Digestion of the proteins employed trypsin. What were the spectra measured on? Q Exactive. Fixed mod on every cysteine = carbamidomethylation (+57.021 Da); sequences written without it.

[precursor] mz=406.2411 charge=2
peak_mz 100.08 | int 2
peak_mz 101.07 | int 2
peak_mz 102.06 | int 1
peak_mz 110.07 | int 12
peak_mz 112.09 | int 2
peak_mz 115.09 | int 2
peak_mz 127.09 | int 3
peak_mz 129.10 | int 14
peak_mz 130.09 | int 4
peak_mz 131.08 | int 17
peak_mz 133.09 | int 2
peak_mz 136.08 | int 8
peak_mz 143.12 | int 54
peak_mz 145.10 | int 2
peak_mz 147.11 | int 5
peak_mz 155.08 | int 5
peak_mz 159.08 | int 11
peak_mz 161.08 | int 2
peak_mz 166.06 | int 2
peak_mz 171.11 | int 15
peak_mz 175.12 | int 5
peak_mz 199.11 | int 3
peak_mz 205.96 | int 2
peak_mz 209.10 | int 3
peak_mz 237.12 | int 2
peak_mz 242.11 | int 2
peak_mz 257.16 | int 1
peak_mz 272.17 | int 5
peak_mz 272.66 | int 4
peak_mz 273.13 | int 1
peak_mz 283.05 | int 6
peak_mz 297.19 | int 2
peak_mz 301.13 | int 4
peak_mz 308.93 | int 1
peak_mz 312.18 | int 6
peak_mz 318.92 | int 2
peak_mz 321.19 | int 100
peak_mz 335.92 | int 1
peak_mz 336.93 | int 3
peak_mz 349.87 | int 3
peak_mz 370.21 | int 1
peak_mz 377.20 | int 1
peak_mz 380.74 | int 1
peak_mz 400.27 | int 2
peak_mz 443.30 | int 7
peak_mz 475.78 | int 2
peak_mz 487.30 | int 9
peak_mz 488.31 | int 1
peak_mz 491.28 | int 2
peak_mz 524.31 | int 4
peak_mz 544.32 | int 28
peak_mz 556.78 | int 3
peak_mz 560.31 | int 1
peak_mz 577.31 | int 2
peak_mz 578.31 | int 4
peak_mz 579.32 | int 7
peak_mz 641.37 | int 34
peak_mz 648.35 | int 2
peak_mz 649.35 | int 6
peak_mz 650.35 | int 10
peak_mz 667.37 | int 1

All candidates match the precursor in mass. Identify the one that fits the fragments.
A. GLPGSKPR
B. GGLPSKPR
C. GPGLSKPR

Candidate A: GLPGSKPR. Matching the b and y ions to the spectrum gives 9 for A, 4 for B and 5 for C.

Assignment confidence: 0.99
Fragment assignments:
ion	m/z
imm(R-NH3)	112.09
internal-PG-CO	127.09
a2	143.12
internal-PG	155.08
b2	171.11
y1	175.12
internal-PGS	242.11
y2	272.17
y5++	272.66
y6-H2O++	312.18
y6++	321.19
internal-PGSK	370.21
y3	400.27
y4	487.30
y5	544.32
y6	641.37